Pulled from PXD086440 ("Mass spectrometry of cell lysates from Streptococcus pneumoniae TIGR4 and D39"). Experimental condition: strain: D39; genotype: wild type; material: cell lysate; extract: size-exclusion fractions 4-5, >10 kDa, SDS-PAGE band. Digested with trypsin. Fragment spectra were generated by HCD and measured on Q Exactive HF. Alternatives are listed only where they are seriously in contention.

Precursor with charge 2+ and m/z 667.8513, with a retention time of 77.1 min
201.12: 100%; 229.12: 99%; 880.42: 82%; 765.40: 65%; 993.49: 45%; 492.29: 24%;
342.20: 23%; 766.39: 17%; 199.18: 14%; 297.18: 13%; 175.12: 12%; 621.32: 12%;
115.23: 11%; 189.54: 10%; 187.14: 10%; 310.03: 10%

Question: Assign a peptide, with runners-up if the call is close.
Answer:
* DLLLDGSEFGIR: 99%

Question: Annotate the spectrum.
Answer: y1 = 175.12; y4 = 492.29; y7 = 765.40; y8 = 880.42; y9 = 993.49; b2 = 229.12; b3 = 342.20; a2 = 201.12

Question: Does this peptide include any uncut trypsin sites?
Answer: None.